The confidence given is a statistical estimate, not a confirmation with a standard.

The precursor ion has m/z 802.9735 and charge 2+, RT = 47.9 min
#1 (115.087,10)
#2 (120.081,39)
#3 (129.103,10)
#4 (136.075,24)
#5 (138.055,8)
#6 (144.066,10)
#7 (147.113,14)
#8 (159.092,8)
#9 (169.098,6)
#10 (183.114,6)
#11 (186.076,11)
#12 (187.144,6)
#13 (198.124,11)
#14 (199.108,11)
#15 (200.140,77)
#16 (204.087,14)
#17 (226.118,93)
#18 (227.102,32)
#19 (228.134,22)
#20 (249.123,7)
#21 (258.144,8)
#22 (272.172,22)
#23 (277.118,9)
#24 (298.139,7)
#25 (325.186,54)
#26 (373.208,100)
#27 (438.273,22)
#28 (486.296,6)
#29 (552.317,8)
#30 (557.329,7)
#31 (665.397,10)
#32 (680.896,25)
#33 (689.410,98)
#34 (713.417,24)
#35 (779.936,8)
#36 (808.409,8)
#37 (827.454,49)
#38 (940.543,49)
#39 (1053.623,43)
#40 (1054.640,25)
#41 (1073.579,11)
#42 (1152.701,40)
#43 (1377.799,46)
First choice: NLPQVLLNGVALPEK
Certainty: 99%
Intensity explained: 78%
Cleavages seen: 11 of 14
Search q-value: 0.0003
Measured neutral mass: 1603.932 Da
Stretches of unproven order: N1-L2, G9-V10, P13-E14
Annotated peaks: {"y1 +K": 147.113, "y3 +PE": 373.208, "y4 +L": 486.296, "y5 +A": 557.329, "y7 +GV": 713.417, "y8 +N": 827.454, "y9 +L": 940.543, "y10 +L": 1053.623, "y11 +V": 1152.701, "y13 +PQ": 1377.799, "y13²⁺": 689.410, "b2 +NL": 228.134, "b3 +P": 325.186, "b5 +QV": 552.317, "b6 +L": 665.397, "y1-H2O": 129.103, "y2-H2O": 258.144, "y13-NH3²⁺": 680.896, "a2": 200.140, "int(PQ-CO)": 198.124, "int(PE-CO)": 199.108, "int(PQ)": 226.118, "int(PE)": 227.102, "int(LPQV)": 438.273}

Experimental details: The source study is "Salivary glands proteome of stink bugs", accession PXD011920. Salivary glands of four mature females per species dissected, sonicated in extraction buffer, centrifuged; reduced, alkylated, 2D Clean-Up Kit, in-solution trypsin digestion; nanoLC-ESI Q Exactive Plus, positive mode. The enzyme used for digestion was trypsin. The peptides were measured on Q Exactive Plus.